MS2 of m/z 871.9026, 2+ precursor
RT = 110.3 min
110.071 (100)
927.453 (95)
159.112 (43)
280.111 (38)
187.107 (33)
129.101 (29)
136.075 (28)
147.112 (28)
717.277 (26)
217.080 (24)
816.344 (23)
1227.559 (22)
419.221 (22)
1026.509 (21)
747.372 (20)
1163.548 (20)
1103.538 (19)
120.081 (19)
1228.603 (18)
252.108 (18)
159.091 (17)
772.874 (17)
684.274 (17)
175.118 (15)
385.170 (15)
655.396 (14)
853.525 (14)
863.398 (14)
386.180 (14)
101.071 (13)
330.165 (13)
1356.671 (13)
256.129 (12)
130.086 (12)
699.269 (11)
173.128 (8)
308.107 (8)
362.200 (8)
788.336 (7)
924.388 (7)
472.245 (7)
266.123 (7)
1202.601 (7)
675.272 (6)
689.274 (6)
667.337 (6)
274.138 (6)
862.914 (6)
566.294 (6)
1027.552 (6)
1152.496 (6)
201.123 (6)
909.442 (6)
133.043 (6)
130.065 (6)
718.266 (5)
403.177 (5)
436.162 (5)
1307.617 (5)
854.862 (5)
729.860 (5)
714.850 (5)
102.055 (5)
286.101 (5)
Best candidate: C(cam)FQGSHVPYTFGGGTK (prob. 0.99)
Chemical formula: C78H111N21O23S
Monoisotopic mass: 1741.7882 Da
Explained intensity: 52%
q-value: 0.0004
Observed mass: 1741.791 Da
Termini: one end was not made by the enzyme
Order not fixed by the main ion series: C1-F2, G4-H6, P8-Y9, G13-T15
Fragment matches:
101.071	imm. Q
110.071	imm. H
120.081	imm. F
129.101	y(1)-H2O+
130.086	y(1)-NH3+
133.043	a(1)+
136.075	imm. Y
147.112	y(1)+
280.111	a(2)+
308.107	b(2)+
362.200	y(4)+
419.221	y(5)+
436.162	b(3)+
566.294	y(6)+
667.337	y(7)+
689.274	a(6)+
699.269	b(6)-H2O+
717.277	b(6)+
816.344	b(7)+
863.398	precursor-NH3++
909.442	y(9)-H2O+
927.453	y(9)+
1026.509	y(10)+
1307.617	y(13)+

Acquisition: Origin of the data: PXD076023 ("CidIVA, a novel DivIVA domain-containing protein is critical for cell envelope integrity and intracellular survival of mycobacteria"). The enzyme used for digestion was trypsin. Fragmentation was carried out by HCD, with orbitrap as the instrument.